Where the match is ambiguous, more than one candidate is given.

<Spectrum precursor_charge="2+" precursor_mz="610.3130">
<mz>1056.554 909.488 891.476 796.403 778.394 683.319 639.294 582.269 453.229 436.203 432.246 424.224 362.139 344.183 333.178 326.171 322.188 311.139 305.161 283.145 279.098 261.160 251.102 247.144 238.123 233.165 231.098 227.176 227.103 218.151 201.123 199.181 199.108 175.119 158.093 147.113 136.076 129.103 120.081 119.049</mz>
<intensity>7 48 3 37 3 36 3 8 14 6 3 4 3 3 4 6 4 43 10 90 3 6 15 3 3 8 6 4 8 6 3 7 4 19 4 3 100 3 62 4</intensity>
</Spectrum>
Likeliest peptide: YFLLTEMFR, probability 99%
Mods: none | Monoisotopic mass: 1218.6107 Da | Bonds covered: 8 of 8 | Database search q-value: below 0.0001 | Species: Neurospora crassa | Order taken from the database: none
Peak labels:
immonium F: 120.081
immonium Y: 136.076
y1-NH3: 158.093
y1: 175.119
internal LL-CO: 199.181
internal LL: 227.176
internal TE: 231.098
internal FL-CO: 233.165
internal FL: 261.160
a2: 283.145
y2-NH3: 305.161
b2: 311.139
y2: 322.188
internal LTE-H2O: 326.171
internal LTE: 344.183
internal TEM: 362.139
b3: 424.224
y3-NH3: 436.203
y3: 453.229
y4: 582.269
y5: 683.319
y6-H2O: 778.394
y6: 796.403
y7-H2O: 891.476
y7: 909.488
y8: 1056.554

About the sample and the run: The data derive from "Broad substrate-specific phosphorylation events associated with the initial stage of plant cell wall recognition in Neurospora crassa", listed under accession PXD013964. The sample is from Neurospora crassa. Recorded for this sample: strain: FGSC 2489; genotype: wild type; medium: Vogel's salts, pre-grown on 2% sucrose; treatment: D-galacturonic acid + L-rhamnose; dose: 1 mM each; time: 2 minute. The proteins had been digested by trypsin. Acquisition was done on Q Exactive.